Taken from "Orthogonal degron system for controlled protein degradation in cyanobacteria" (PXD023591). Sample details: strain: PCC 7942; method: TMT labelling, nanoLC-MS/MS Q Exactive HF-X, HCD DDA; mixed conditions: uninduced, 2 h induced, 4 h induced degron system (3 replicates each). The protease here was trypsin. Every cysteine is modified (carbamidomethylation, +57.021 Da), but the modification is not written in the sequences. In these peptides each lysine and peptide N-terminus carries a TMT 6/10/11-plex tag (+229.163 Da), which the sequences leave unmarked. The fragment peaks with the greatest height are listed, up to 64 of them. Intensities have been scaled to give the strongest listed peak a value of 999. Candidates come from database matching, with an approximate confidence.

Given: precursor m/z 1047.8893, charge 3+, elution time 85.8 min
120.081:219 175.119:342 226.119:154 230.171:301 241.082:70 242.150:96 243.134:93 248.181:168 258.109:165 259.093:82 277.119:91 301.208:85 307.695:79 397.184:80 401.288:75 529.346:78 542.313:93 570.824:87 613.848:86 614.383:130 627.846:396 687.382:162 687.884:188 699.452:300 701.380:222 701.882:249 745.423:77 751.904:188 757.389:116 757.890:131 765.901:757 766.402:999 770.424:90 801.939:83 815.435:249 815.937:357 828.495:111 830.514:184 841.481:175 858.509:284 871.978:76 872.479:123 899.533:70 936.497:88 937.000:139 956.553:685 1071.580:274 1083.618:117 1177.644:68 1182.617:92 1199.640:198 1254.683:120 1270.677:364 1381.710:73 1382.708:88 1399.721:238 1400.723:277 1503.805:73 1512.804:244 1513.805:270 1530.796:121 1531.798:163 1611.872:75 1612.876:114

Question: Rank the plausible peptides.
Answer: IRDMLPQGNFEVLEAQDGAEGLQLIR (0.99)

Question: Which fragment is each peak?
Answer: 175.12: y1, 401.29: y3, 529.35: y4, 699.45: y6, 828.50: y7, 899.53: y8, 956.55: y9, 1071.58: y10, 1199.64: y11, 1270.68: y12, 1399.72: y13, 1512.80: y14, 1611.87: y15, 614.38: b3, 307.70: b3²⁺, 745.42: b4, 858.51: b5, 1083.62: b7, 542.31: b7²⁺, 570.82: b8²⁺, 1254.68: b9, 627.85: b9²⁺, 701.38: b10²⁺, 1530.80: b11, 765.90: b11²⁺, 815.44: b12²⁺, 871.98: b13²⁺, 936.50: b14²⁺, 1182.62: y11-NH3, 1381.71: y13-H2O, 841.48: b5-NH3, 757.39: b11-NH3²⁺, 830.51: a5, 226.12: int(PQ), 242.15: int(LQ), 243.13: int(LE), 258.11: int(GAE), 277.12: int(FE), 397.18: int(PQGN), 120.08: imm F, 230.17: whole tag, 701.88: b10²⁺+i, 757.89: b11-NH3²⁺+i, 766.40: b11²⁺+i, 815.94: b12²⁺+i, 872.48: b13²⁺+i, 937.00: b14²⁺+i, 1382.71: y13-H2O+i, 1400.72: y13+i, 1513.81: y14+i, 1531.80: b11+i, 1612.88: y15+i

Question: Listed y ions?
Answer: y1, y3, y4, y6, y7, y8, y9, y10, y11, y12, y13, y14 and y15.

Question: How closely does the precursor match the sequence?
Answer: The calculated value is m/z 1047.8903, and the resulting error is -1.0 ppm.